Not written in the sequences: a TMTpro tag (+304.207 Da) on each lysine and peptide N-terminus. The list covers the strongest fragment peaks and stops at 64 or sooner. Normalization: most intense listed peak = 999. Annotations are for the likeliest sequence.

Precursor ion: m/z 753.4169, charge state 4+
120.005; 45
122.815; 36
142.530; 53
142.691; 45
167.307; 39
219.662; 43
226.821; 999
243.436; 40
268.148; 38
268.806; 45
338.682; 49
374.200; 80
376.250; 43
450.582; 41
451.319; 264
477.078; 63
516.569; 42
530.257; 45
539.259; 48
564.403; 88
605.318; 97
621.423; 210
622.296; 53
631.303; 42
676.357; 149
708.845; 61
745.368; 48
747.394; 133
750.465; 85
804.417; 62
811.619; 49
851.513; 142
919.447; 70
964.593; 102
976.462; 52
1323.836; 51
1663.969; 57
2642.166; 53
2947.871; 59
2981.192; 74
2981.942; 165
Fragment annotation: 451.319 [y1+ +K], 564.403 [y2+ +L], 621.423 [y3+ +G], 750.465 [y4+ +E], 851.513 [y5+ +T], 964.593 [y6+ +I], 376.250 [b1+ +A], 605.318 [b3+ +ND], 676.357 [b4+ +A], 747.394 [b5+ +A], 804.417 [b6+ +G], 919.447 [b7+ +D], 976.462 [b8+ +G]
Candidates:
1) ANDAAGDGTTTATVLAQAIITEGLK 0.99
Chemical formula: C117[13C]14H222N30[15N]4O45; Calculated mass: 3009.6479 Da; Mass error: -3.1 ppm; Matched intensity: 38%; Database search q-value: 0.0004; Observed mass: 3009.638 Da

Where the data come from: The peptides come from proteins digested with trypsin. MS instrument: Orbitrap Fusion Lumos.